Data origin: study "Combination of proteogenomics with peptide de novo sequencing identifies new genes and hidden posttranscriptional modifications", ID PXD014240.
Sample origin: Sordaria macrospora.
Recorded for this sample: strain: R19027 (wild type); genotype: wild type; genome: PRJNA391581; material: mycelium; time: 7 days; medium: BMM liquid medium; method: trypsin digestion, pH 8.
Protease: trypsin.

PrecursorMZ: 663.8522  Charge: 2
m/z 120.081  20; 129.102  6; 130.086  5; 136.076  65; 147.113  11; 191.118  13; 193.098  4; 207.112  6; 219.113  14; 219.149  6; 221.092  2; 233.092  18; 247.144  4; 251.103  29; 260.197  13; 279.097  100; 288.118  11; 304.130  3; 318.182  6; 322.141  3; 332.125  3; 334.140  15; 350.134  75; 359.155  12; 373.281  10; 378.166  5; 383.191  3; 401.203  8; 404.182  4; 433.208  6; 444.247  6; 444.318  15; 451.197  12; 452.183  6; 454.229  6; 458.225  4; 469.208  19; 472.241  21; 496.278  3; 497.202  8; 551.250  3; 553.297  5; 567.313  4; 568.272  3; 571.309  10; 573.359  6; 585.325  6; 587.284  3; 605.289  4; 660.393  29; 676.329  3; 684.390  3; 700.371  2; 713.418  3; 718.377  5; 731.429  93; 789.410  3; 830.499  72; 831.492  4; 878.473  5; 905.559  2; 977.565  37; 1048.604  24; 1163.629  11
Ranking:
- YDAFVASEALIK (very strong)
Modifications: none | Elemental formula: C62H95N13O19 | Monoisotopic mass: 1325.6867 Da | Backbone bonds with an ion: 11 of 11 | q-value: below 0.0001 | Protein match: Ribosomal protein (SMACR_06705, A0A8S8ZX73) | Residues: 107-118 | Neutral mass: 1325.690 Da | Stretches of unproven order: none
Explained peaks:
  120.081 immonium F
  129.102 y(1)-H2O
  130.086 y(1)-NH3
  136.076 immonium Y
  147.113 y(1)
  191.118 internal AF-CO
  219.113 internal AF
  219.149 internal FV-CO
  247.144 internal FV
  251.103 a(2)
  260.197 y(2)
  279.097 b(2)
  288.118 internal ASE
  318.182 internal AFV
  322.141 a(3)
  332.125 b(3)-H2O
  334.140 internal DAF
  350.134 b(3)
  359.155 internal ASEA
  373.281 y(3)
  401.203 internal SEAL
  433.208 internal DAFV
  444.318 y(4)
  469.208 a(4)
  497.202 b(4)
  573.359 y(5)
  660.393 y(6)
  713.418 y(7)-H2O
  731.429 y(7)
  830.499 y(8)
  977.565 y(9)
  1048.604 y(10)
  1163.629 y(11)